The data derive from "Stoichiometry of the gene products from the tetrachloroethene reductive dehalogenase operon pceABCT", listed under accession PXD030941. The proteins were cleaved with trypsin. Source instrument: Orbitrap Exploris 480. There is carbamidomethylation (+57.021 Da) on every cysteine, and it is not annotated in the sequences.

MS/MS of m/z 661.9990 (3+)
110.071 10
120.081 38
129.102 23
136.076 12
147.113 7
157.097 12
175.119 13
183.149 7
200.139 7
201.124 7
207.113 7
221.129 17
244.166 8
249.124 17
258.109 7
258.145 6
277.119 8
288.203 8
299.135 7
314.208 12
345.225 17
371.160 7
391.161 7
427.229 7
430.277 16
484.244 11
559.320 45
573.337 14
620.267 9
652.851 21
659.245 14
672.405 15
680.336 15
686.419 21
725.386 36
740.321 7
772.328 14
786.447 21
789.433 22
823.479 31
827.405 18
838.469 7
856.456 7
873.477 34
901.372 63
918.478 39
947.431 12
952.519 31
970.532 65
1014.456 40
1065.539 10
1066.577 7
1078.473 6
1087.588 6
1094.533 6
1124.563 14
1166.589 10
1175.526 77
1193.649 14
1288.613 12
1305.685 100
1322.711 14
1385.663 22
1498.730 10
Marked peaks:
ion	m/z
y1	175.119
y4	430.277
y5	559.320
y6	672.405
y7	786.447
y8	873.477
y9	970.532
b6	659.245
b7	772.328
b8	901.372
b9	1014.456
y8-NH3	856.456
y9-H2O	952.519
b3-H2O	258.109
int PSN	299.135
imm H	110.071
Sequences that fit:
#1 STSMHDLELPSNIEAIAR | 99%
Chemical formula: C83H138N24O30S
Theoretical neutral mass: 1982.9731 Da
Precursor mass error: +1.0 ppm
Explained intensity: 33%
Neutral mass: 1982.975 Da
Stretches of unproven order: S1-D6, A15-A17